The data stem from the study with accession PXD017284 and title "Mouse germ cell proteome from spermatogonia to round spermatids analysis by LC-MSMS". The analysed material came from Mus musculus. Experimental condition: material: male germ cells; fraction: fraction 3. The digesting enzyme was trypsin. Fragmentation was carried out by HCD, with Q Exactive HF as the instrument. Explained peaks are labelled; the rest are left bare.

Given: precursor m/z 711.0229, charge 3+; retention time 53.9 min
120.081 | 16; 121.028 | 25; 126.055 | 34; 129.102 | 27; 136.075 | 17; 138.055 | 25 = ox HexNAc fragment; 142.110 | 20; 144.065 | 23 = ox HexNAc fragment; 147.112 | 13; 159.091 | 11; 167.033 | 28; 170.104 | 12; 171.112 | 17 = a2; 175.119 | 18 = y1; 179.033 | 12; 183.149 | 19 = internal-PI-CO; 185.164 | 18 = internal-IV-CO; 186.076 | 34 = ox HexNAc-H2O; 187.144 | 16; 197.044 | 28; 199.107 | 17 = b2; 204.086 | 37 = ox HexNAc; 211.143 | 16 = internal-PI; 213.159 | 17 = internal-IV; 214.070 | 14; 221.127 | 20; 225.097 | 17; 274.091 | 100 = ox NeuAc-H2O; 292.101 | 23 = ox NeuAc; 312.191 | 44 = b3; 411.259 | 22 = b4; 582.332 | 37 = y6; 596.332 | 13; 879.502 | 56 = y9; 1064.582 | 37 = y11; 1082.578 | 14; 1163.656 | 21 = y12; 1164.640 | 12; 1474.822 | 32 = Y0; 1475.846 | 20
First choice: TPIVGQPSIPGGPVR with O-linked sugar of composition HexNAc1Hex1NeuAc1 (+656.228 Da); the site is not settled 90%
Precursor neutral mass: 2130.047 Da